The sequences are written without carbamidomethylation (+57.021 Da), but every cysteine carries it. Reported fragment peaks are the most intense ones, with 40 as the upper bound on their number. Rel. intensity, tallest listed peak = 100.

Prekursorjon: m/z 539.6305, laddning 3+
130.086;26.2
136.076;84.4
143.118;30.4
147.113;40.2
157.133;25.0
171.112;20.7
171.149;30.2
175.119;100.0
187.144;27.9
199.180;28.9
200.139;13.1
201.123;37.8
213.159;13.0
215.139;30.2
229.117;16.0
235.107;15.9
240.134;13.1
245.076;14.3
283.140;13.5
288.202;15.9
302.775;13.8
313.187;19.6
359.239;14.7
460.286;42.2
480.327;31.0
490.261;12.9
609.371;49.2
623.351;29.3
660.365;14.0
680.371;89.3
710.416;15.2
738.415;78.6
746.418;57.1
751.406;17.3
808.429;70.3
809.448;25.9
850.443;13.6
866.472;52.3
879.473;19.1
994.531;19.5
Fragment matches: y1 (175.119); y6 (680.371); imm(Y) (136.076); b6 (738.415); y8 (808.429); b8 (866.472); b5 (609.371); y4 (460.286); b4 (480.327); y5 (623.351); b7 (809.448); b10 (994.531); y9 (879.473); y7 (751.406); y2 (288.202); a6 (710.416); y3 (359.239)
Sequence: RLPLEEAGAGYTALR
Reliability: 0.99
Modifications: none | Formula: C71H117N21O22 | Monoisotopic mass: 1615.8682 Da | Matched intensity: 59% | Bonds covered: 11 of 14 | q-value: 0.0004 | Neutral mass: 1615.870 Da

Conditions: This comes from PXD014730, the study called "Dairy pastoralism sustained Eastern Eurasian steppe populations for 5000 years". Experimental condition: organism: Homo sapiens (ancient); material: dental calculus; extract: demineralized, SP3 protein extraction. Digestion of the proteins employed trypsin. Measurements were performed with Q Exactive as the instrument.